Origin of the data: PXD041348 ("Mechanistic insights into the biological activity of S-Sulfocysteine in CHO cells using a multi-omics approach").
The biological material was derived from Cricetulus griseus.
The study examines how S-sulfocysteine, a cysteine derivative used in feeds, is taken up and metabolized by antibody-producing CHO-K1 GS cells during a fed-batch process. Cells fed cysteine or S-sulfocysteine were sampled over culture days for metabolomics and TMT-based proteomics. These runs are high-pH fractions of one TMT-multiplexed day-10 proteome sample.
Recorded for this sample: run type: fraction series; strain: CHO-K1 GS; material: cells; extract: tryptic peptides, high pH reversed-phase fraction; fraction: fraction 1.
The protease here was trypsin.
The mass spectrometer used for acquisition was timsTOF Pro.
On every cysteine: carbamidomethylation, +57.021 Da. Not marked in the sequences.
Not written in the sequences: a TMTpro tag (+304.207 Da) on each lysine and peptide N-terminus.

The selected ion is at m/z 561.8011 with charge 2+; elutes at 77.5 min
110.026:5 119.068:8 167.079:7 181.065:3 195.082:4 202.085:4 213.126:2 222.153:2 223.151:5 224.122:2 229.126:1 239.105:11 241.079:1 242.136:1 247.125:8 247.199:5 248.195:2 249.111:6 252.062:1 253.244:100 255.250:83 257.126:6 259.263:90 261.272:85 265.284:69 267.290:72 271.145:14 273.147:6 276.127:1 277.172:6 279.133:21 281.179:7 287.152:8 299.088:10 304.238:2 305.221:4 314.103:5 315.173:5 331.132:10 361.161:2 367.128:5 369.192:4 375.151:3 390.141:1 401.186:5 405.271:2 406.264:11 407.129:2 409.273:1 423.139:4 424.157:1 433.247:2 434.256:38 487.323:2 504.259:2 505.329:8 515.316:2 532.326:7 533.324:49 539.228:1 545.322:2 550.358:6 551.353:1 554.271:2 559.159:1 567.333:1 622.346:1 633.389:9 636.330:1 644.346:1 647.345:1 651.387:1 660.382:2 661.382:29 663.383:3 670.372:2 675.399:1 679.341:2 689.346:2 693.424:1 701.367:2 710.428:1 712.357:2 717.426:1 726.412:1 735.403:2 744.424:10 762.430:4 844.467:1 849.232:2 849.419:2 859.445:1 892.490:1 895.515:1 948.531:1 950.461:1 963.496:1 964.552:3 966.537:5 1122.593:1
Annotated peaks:
m/z 247.125: y_2
m/z 689.346: y_6
m/z 434.256: b_1
m/z 533.324: b_2
m/z 661.382: b_3
m/z 762.430: b_4
m/z 515.316: b_2-H2O
m/z 744.424: b_4-H2O
m/z 859.445: b_5-NH3
m/z 406.264: a_1
m/z 505.329: a_2
m/z 633.389: a_3
m/z 1122.593: precursor
Peptide: EVQTNDL
P(correct): 0.90
Modified residues: only the fixed ones; Chemical formula: C41[13C]7H80N10[15N]2O18; Calculated monoisotopic mass: 1121.5889 Da; Mass error: -1.1 ppm; Intensity explained: 18%; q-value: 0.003; Observed mass: 1121.588 Da